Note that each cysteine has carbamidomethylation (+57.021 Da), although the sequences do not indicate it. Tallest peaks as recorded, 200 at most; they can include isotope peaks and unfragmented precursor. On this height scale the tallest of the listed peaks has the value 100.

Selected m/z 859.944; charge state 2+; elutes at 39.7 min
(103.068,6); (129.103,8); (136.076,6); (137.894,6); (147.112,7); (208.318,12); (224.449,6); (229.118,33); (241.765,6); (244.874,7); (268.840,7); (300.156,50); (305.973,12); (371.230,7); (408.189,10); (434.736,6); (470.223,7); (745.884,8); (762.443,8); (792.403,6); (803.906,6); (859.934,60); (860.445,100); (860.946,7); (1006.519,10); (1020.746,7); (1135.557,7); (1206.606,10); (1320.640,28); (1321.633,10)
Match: IDAVNAETIREVCTK
Estimated probability: 0.99
PTMs: only the fixed ones
Monoisotopic mass: 1717.8669 Da
Intensity explained: 54%
Bond coverage: 9 of 14
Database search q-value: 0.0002
Protein's organism: Homo sapiens
Order not fixed by the main ion series: I1-D2, T8-I9, R10-V12, C13-T14
Annotation: 129.103 is y1-H2O | 147.112 is y1 | 229.118 is b2 | 300.156 is b3 | 408.189 is y3 | 745.884 is y13^2+ | 792.403 is y6 | 859.934 is precursor^2+ | 1006.519 is y8 | 1135.557 is y9 | 1206.606 is y10 | 1320.640 is y11 | 1321.633 is y11 isotope

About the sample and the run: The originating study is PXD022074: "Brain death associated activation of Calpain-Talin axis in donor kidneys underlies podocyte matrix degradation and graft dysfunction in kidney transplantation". Organism(s): Homo sapiens. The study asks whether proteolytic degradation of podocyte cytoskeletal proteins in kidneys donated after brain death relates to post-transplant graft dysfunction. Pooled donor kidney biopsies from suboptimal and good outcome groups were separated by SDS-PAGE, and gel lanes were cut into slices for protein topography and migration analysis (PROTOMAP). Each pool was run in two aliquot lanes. Protease: trypsin. What were the spectra measured on? Q Exactive HF.